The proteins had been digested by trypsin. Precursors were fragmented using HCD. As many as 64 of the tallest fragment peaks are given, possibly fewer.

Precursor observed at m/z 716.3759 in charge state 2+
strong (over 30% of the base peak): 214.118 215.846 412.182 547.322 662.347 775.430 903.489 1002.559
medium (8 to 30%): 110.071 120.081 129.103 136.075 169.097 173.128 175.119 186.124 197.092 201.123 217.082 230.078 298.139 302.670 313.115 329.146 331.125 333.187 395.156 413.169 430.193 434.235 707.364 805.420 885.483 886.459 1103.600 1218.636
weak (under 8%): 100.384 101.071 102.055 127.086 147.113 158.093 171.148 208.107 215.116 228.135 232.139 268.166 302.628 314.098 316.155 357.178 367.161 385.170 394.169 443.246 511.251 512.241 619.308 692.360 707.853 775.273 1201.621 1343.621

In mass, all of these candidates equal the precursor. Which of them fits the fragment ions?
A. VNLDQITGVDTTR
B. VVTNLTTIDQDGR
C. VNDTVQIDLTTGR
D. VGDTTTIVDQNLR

Answer: C
b and y ions that find a matching peak: 3 for A, 2 for B, 14 for C and 1 for D.

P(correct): 99%
Annotated peaks:
m/z 903.489: y8
m/z 662.347: y6
m/z 775.430: y7
m/z 547.322: y5
m/z 1002.559: y9
m/z 412.182: b4-H2O
m/z 214.118: b2
m/z 434.235: y4
m/z 1218.636: y11
m/z 329.146: b3
m/z 313.115: int NDT-H2O
m/z 886.459: y8-NH3
m/z 1103.600: y10
m/z 430.193: b4
m/z 175.119: y1
m/z 885.483: y8-H2O
m/z 230.078: int ND
m/z 707.364: precursor-H2O++
m/z 413.169: b4-NH3
m/z 217.082: int DT
m/z 173.128: int TV-CO
m/z 197.092: b2-NH3
m/z 331.125: int NDT
m/z 333.187: y3
m/z 201.123: int TV
m/z 186.124: a2
m/z 228.135: int VQ
m/z 232.139: y2
m/z 101.071: immonium Q
m/z 357.178: int QID
m/z 158.093: y1-NH3
m/z 511.251: b5-H2O
m/z 512.241: b5-NH3
m/z 215.116: y2-NH3
m/z 443.246: y8-H2O++